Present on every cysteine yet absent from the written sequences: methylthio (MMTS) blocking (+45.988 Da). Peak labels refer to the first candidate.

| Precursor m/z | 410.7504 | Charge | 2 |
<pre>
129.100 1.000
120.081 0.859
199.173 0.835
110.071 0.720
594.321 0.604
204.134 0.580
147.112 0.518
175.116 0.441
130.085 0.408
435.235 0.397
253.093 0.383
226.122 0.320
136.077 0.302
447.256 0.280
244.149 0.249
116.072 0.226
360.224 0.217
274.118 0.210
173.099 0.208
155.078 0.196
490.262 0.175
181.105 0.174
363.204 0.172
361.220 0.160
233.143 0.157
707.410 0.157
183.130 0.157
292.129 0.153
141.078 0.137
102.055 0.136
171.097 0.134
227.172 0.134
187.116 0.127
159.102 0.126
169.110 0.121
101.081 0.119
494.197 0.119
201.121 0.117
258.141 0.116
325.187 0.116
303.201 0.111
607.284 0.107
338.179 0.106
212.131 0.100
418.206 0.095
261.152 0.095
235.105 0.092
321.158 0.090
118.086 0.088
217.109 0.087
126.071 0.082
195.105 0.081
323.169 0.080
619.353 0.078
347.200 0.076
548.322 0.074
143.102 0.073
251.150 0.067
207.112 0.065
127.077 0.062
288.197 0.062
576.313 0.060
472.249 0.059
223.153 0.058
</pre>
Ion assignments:
| m/z | ion |
|---|---|
| 147.112 | y1 +K |
| 204.134 | y2 +G |
| 303.201 | y3 +V |
| 360.224 | y4 +G |
| 447.256 | y5 +S |
| 594.321 | y6 +F |
| 707.410 | y7 +I |
| 227.172 | b2 +II |
| 129.100 | y1-H2O |
| 130.085 | y1-NH3 |
| 576.313 | y6-H2O |
| 274.118 | int FSG-H2O |
| 292.129 | int FSG |
| 120.081 | imm(F) |
ID: IIFSGVGK, probability 0.99
Formula: C39H65N9O10
Calculated monoisotopic mass: 819.4854 Da
Cleavages seen: 7 of 7
Precursor neutral mass: 819.486 Da
Order not shown by the fragments: none
Probable co-eluting peptide: HDPSGLALPYR (3+), giving b2 253.093, y2 338.179, y3 435.235, b5 494.197, b6 607.284, y5 619.353

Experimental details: The specimen is from Campylobacter jejuni subsp. jejuni 81116. Periplasmic extracts (TSE osmotic shock), TCA precipitation, TCEP reduction, MMTS blocking, trypsin digestion, Oasis SPE; nanoAcquity UPLC BEH C18 (160 min ACN gradient) coupled to Q Exactive; pooled samples also measured in three m/z ranges. The sample: strain: 81116; genome: CP000814; material: cells; extract: periplasmic proteins (osmotic shock, TCA precipitation); medium: BHI with 5% fetal bovine serum; time: 16-18 h; setting: microaerobic, 37 °C. The protease used was trypsin. Spectrometer: Q Exactive.